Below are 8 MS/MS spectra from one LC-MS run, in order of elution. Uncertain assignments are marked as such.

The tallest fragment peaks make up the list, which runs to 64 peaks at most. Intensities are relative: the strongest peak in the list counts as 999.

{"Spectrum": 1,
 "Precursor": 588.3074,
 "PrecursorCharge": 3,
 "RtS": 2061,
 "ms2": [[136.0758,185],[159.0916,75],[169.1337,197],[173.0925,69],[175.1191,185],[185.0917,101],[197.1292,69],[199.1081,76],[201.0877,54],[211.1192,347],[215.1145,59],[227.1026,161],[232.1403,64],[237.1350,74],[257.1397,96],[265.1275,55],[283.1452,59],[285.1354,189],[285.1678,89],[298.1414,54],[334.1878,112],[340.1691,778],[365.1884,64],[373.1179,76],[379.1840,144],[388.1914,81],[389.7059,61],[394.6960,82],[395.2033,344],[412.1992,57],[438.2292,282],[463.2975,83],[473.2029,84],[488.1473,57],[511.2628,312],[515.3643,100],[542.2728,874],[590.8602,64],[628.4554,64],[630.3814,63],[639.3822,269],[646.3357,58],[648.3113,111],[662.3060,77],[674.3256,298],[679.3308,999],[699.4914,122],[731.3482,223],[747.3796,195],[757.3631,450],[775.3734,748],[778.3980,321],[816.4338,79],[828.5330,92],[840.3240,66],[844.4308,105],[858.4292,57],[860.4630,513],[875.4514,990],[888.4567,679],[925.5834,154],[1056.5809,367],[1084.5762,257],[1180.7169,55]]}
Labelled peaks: {"y5": 679.3308, "y7": 875.4514, "y4": 542.2728, "y5²⁺": 340.1691, "b6": 775.3734, "b7": 888.4567, "a7": 860.4630, "b6-H2O": 757.3631, "a9": 1056.5809, "y3": 395.2033, "y6": 778.3980, "b4": 511.2628, "b5": 674.3256, "y7²⁺": 438.2292, "b9": 1084.5762, "int(PV-CO)": 169.1337, "a6": 747.3796, "int(HF)": 285.1354, "y1": 175.1191, "imm. Y": 136.0758, "int(PE)": 227.1026, "b6-H2O²⁺": 379.1840, "int(PVH)": 334.1878, "int(HF-CO)": 257.1397, "b2": 285.1678, "b6²⁺": 388.1914, "y5-NH3": 662.3060, "int(PE-CO)": 199.1081, "int(VH)": 237.1350, "int(PV)": 197.1292, "y2": 232.1403, "y6²⁺": 389.7059, "y2-NH3": 215.1145, "y7-NH3": 858.4292}
Potential peptides:
#1 [Carbamidomethyl]-ARPEYTLPVHFYGR (prob. 0.65)

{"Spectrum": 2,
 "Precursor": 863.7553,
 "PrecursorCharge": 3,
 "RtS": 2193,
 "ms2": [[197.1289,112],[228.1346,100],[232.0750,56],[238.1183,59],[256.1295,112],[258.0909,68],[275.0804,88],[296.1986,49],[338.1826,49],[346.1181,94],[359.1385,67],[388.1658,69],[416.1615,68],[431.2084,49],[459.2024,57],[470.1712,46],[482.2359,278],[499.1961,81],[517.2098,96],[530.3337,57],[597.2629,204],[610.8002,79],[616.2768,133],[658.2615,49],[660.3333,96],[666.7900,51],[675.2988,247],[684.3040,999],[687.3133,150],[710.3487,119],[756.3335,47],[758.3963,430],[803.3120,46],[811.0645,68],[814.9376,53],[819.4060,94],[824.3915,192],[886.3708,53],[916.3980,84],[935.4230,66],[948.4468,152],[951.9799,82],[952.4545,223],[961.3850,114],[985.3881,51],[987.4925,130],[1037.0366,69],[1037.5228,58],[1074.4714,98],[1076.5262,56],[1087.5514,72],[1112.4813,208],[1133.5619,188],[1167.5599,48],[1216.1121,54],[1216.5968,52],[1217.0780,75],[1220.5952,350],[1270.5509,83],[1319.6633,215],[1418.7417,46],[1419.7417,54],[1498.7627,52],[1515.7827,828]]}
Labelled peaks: {"y13": 1515.7827, "y13²⁺": 758.3963, "y10": 1220.5952, "y11": 1319.6633, "y9": 1133.5619, "y7": 948.4468, "b6": 687.3133, "b5": 616.2768, "y17²⁺": 987.4925, "b8": 961.3850, "b2": 256.1295, "int(PV)": 197.1289, "a2": 228.1346, "b9": 1074.4714, "y11²⁺": 660.3333, "b4": 517.2098, "y6": 819.4060, "int(AC[Carbamidomethyl]N)": 346.1181, "int(C[Carbamidomethyl]N)": 275.0804, "y16²⁺": 951.9799, "b4-H2O": 499.1961, "y10²⁺": 610.8002, "y19²⁺": 1087.5514, "y18²⁺": 1037.0366, "a3": 388.1658, "int(PC[Carbamidomethyl])": 258.0909, "b3": 416.1615, "y21³⁺": 811.0645, "int(PC[Carbamidomethyl]T)": 359.1385, "b2-H2O": 238.1183, "int(AC[Carbamidomethyl]NI)": 459.2024, "y4": 530.3337, "int(AC[Carbamidomethyl])": 232.0750, "y12 isotope": 1419.7417, "y14²⁺": 814.9376, "y13-NH3": 1498.7627, "int(PVV)": 296.1986, "y20²⁺": 1167.5599, "y12": 1418.7417}
Potential peptides:
#1 [Carbamidomethyl]-TPC[Carbamidomethyl]TVAC[Carbamidomethyl]NIPVVSGKEC[Carbamidomethyl]EEIIR (prob. 0.70)

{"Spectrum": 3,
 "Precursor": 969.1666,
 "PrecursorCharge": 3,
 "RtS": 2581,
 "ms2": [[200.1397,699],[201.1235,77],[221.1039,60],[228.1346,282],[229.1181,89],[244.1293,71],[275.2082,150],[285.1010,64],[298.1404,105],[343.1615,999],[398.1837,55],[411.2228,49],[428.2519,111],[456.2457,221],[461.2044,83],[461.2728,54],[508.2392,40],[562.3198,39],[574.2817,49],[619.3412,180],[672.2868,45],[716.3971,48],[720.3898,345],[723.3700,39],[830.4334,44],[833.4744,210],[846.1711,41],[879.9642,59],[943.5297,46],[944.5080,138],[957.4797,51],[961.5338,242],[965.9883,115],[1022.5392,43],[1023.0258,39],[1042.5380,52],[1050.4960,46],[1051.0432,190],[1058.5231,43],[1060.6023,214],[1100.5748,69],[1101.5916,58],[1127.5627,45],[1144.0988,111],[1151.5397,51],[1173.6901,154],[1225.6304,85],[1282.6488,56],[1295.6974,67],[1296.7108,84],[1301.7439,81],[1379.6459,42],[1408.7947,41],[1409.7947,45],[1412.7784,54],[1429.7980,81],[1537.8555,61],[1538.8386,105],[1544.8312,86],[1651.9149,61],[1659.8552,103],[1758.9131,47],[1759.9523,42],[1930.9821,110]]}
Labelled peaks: {"b3": 343.1615, "a2": 200.1397, "y7": 720.3898, "b2": 228.1346, "y9": 961.5338, "b4": 456.2457, "y10": 1060.6023, "y8": 833.4744, "y20²⁺": 1051.0432, "y6": 619.3412, "y11": 1173.6901, "y2": 275.2082, "y9-NH3": 944.5080, "y18²⁺": 965.9883, "a4": 428.2519, "y22²⁺": 1144.0988, "y18": 1930.9821, "y15": 1659.8552, "int(ID)": 229.1181, "y14": 1544.8312, "y23²⁺": 1225.6304, "y13": 1429.7980, "y12": 1301.7439, "int(ID-CO)": 201.1235, "int(DK)": 244.1293, "y21²⁺": 1100.5748, "y16²⁺": 879.9642, "y13-NH3": 1412.7784, "y4": 461.2728, "y20-NH3²⁺": 1042.5380, "y18-NH3²⁺": 957.4797, "y16": 1758.9131, "y9-H2O": 943.5297, "y15²⁺": 830.4334, "y19²⁺": 1022.5392, "y5": 562.3198}
Potential peptides:
#1 [Carbamidomethyl]-GIDIYSVGIGDVDDQQLVQITGTADKK (prob. 0.70)

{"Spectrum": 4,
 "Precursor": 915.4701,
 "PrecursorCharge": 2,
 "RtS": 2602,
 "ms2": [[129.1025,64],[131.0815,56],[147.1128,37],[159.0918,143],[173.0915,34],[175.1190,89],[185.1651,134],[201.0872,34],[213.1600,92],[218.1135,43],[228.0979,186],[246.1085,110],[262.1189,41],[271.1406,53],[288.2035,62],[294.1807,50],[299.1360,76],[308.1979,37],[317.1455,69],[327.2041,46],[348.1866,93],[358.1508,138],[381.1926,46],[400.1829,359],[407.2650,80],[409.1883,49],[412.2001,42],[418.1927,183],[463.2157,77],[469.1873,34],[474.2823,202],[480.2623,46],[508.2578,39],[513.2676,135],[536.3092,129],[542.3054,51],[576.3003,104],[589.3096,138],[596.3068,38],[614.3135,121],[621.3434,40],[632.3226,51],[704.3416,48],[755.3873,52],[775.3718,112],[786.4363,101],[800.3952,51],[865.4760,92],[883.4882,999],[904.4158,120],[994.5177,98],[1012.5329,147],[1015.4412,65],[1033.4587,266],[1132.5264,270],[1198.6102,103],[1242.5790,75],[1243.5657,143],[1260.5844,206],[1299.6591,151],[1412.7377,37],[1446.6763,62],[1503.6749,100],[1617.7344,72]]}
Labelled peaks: {"y9": 883.4882, "b4-H2O": 400.1829, "b2-H2O": 228.0979, "b4": 418.1927, "y12": 1299.6591, "y10": 1012.5329, "imm. W": 159.0918, "b5-H2O": 513.2676, "int(PPLLD)": 536.3092, "b6-H2O": 614.3135, "b2": 246.1085, "y6": 576.3003, "y11": 1198.6102, "y8": 786.4363, "y10-H2O": 994.5177, "y4": 348.1866, "y9-H2O": 865.4760, "y5": 463.2157, "b3-H2O": 299.1360, "b3": 317.1455, "y1-H2O": 129.1025, "a1": 131.0815, "b6": 632.3226, "b7-H2O": 800.3952, "a2": 218.1135, "y1": 147.1128, "int(PPL)": 308.1979, "y13": 1412.7377, "int(AT)": 173.0915}
Potential peptides:
#1 [Carbamidomethyl]-TSATLTWEPPLLDGGSK (prob. 0.75)

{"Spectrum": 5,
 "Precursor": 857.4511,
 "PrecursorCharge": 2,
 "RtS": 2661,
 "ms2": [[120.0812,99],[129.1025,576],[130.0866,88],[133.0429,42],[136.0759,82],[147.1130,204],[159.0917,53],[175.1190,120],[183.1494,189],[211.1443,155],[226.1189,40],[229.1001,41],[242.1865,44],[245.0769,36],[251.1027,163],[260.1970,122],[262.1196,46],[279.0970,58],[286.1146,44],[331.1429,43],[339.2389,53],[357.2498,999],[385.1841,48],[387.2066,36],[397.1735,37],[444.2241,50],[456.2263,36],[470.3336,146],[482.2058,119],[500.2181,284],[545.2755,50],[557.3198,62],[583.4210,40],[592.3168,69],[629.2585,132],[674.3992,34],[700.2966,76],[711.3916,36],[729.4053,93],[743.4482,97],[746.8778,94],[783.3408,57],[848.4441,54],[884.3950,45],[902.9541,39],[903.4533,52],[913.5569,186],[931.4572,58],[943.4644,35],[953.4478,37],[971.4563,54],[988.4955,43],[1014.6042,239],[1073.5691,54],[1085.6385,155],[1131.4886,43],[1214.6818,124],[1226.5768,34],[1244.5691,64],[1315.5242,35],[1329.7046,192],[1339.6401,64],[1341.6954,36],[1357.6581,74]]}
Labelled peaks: {"y3": 357.2498, "y1-H2O": 129.1025, "b4": 500.2181, "y9": 1014.6042, "y1": 147.1130, "y12": 1329.7046, "int(LP-CO)": 183.1494, "y8": 913.5569, "int(LP)": 211.1443, "y10": 1085.6385, "y4": 470.3336, "b5": 629.2585, "y11": 1214.6818, "y2": 260.1970, "b4-H2O": 482.2058, "y6": 743.4482, "y13²⁺": 729.4053, "y1-NH3": 130.0866, "b6": 700.2966, "b12": 1357.6581, "b11": 1244.5691, "b12-H2O": 1339.6401, "b7-H2O": 783.3408, "b9": 971.4563, "prec-H2O²⁺": 848.4441, "y3-H2O": 339.2389, "int(GLC[Carbamidomethyl]L)": 444.2241, "y2-H2O": 242.1865, "int(GLC[Carbamidomethyl])": 331.1429, "b10": 1131.4886, "imm. C(cam)": 133.0429, "a2": 229.1001, "y5": 583.4210, "b9-H2O": 953.4478, "int(DE)": 245.0769, "int(LC[Carbamidomethyl]L)": 387.2066}
Potential peptides:
#1 C[Pyro-carbamidomethyl]IKDEATGLC[Carbamidomethyl]LLPLK (prob. 0.75)

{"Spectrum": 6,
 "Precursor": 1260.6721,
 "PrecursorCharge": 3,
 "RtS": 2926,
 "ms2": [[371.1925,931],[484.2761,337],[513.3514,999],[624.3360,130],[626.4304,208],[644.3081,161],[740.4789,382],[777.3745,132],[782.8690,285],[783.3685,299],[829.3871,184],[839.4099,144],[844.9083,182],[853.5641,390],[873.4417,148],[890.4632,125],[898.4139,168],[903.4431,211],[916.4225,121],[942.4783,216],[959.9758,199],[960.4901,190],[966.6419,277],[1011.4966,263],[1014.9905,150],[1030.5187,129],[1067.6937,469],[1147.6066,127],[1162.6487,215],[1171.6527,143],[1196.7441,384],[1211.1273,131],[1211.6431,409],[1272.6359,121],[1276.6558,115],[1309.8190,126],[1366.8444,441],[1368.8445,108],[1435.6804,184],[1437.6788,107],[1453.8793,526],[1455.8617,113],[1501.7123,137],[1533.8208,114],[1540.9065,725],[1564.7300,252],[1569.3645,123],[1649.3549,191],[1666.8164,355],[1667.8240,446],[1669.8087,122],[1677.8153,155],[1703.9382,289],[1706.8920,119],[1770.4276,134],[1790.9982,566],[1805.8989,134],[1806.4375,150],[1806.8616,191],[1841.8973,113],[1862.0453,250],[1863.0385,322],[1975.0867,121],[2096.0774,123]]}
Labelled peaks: {"y4": 513.3514, "b3": 371.1925, "y14": 1540.9065, "y16": 1790.9982, "y13": 1453.8793, "y9": 1067.6937, "y12": 1366.8444, "y7": 853.5641, "y10": 1196.7441, "y6": 740.4789, "b4": 484.2761, "y17 isotope": 1863.0385, "b13²⁺ isotope": 783.3685, "b13²⁺": 782.8690, "y8": 966.6419, "b9-H2O": 1011.4966, "b13": 1564.7300, "y17": 1862.0453, "b15²⁺": 903.4431, "y5": 626.4304, "b16²⁺": 959.9758, "b7": 829.3871, "b12": 1435.6804, "b8-H2O": 898.4139, "b5": 644.3081, "b14": 1677.8153, "b14²⁺": 839.4099, "y11": 1309.8190, "b11": 1272.6359, "b8": 916.4225}
Potential peptides:
#1 [Carbamidomethyl]-IAELC[Carbamidomethyl]ANSIKDYELQLASYSSGLETLLNIPIKR (prob. 0.45)
#2 IAE[Carbamidomethyl]LC[Carbamidomethyl]ANSIKDYELQLASYSSGLETLLNIPIKR (prob. 0.10)
Too few site-determining ions to place the modification firmly.

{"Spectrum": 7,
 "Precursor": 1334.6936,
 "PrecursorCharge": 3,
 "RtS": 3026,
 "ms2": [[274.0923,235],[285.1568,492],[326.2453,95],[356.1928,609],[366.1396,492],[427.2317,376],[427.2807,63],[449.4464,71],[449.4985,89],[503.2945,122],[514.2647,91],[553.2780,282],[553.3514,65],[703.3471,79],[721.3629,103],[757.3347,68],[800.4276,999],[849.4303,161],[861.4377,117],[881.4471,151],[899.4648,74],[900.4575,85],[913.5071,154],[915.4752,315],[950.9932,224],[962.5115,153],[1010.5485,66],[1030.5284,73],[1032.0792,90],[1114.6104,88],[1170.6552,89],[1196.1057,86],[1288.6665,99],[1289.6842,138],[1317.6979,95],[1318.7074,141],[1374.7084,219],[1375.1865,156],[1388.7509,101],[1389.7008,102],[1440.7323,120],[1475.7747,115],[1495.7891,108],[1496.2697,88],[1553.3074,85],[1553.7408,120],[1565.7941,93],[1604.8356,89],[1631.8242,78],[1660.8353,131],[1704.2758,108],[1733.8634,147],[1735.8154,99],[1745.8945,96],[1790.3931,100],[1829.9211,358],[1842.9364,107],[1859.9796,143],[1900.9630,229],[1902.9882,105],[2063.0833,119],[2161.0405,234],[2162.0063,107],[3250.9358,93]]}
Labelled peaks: {"y7": 800.4276, "b4": 356.1928, "b3": 285.1568, "b5": 427.2317, "y16": 1829.9211, "y16²⁺": 915.4752, "b7-H2O": 553.2780, "y17": 1900.9630, "y17²⁺": 950.9932, "y25²⁺": 1374.7084, "y8": 913.5071, "b10-H2O": 881.4471, "y11 isotope": 1318.7074, "y4": 503.2945, "y12": 1388.7509, "y23²⁺": 1288.6665, "y11": 1317.6979, "b6": 514.2647, "y10": 1170.6552, "y20²⁺": 1114.6104, "y14": 1631.8242, "b10": 899.4648}
Potential peptides:
#1 [Carbamyl]-AAVAASGLNTLLEGDGQYTLLAPTNEAFEKIPAETLNR (prob. 0.40)

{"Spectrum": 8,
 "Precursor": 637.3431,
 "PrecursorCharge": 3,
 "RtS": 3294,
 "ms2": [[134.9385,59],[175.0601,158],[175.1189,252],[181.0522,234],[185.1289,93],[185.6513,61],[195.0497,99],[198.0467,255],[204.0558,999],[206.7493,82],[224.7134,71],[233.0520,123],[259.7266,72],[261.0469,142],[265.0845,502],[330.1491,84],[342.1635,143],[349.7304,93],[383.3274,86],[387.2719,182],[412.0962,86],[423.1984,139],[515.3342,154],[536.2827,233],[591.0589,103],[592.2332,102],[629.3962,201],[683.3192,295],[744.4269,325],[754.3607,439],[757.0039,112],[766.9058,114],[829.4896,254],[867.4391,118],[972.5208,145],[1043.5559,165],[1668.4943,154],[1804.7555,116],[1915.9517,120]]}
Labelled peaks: {"b6": 754.3607, "y6": 744.4269, "b5": 683.3192, "y1": 175.1189, "b4": 536.2827, "y5": 629.3962, "y3": 387.2719, "b5²⁺": 342.1635, "b3": 423.1984, "b7": 867.4391}
Potential peptides:
#1 [Carbamyl]-EHLLM[Oxidation]ALADLDELLVR (prob. 0.85)
Mods: carbamylation on the N-terminus and oxidation on M5
Monoisotopic mass: 1908.9979 Da
Share of listed intensity explained: 32%
Order taken from the database: E1-L3, A8-L10, E12-L13, L14-V15

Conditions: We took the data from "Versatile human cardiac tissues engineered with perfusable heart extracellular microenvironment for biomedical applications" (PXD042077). The sample was sourced from Sus scrofa domesticus. Decellularized porcine heart extracellular matrix (HEM) hydrogel, used as a scaffold for engineered human cardiac tissues, was profiled by bottom-up proteomics. The design tests reproducibility across production batches from one donor (A#1–A#3) and across different donor hearts (A, B, C). Porcine hearts decellularized and processed to ECM hydrogel; bottom-up proteomics digestion; LC-MS/MS on Q Exactive HF. Recorded for this sample: material: decellularized heart extracellular matrix hydrogel. The sample was digested using trypsin. MS/MS on Q Exactive HF, fragmentation by HCD.